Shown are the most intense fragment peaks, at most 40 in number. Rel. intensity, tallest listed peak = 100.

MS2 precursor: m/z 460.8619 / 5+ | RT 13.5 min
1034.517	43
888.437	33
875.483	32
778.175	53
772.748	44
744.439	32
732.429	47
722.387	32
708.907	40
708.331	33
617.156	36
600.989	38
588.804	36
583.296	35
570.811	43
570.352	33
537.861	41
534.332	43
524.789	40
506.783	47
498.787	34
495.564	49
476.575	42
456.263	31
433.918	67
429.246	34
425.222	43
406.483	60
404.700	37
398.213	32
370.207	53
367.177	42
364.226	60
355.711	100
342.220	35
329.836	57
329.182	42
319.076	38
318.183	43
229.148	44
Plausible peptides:
1. GKRNLWEKQSVDKVTSPTKV	strong, 90%
Elemental formula: C101H170N30O31 | Monoisotopic mass: 2299.2648 Da | Backbone bonds with an ion: 5 of 19 | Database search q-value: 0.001 | Taxon: Mus musculus | Residues whose order the peaks leave open: G1-R3, L5-E7, S10-V20
Peak assignments:
708.907	y13^2+
342.220	b3
456.263	b4
506.783	b8^2+
570.811	b9^2+

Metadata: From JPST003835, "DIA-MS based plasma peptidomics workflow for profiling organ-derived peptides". In terms of species, the sample is from Mus musculus. Was there a digestion step? No, the peptides were measured without protease treatment. Instrument: timsTOF HT.